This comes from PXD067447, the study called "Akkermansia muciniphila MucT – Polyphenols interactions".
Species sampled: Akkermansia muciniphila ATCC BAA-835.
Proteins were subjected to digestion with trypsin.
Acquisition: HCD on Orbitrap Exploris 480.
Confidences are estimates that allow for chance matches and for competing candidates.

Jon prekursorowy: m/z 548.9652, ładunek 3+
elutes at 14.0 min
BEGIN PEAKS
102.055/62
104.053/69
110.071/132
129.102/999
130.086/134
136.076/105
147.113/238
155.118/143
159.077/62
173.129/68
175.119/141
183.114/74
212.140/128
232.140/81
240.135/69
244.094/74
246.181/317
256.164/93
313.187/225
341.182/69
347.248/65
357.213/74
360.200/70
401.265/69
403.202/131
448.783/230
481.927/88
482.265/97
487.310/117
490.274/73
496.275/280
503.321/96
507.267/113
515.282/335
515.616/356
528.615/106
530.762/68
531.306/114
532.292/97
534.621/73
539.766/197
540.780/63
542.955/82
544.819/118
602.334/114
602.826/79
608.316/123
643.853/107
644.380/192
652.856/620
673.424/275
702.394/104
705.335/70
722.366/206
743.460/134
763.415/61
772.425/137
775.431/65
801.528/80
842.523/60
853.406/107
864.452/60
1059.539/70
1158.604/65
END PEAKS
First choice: TGT(-h2o)VTDDTAKAVKEVK - 80%; TGTVT(-h2o)DDTAKAVKEVK - 10%
Same sequence; the site is what is uncertain.
Source protein: Large ribosomal subunit protein uL1 (rplA, B2UQY5); Organism: Akkermansia muciniphila; Measured neutral mass: 1643.874 Da
Fragment matches for the leading candidate: y1 (147.113) | y2 (246.181) | y4 (503.321) | y6 (673.424) | y7 (801.528) | y7++ (401.265) | y9++ (487.310) | y10++ (544.819) | y11++ (602.334) | y12++ (652.856) | y13++ (702.394) | y14+++ (496.275) | y15++ (772.425) | y15+++ (515.282) | b2 (159.077) | b4 (341.182) | y1-H2O (129.102) | y1-NH3 (130.086) | y3-H2O (357.213) | y12-H2O++ (643.853) | y15-H2O++ (763.415) | a4 (313.187) | p-H2O+++ (542.955) | internal-GT(-h2o)V (240.135) | Imm-E (102.055) | y15+++ 13C (515.616)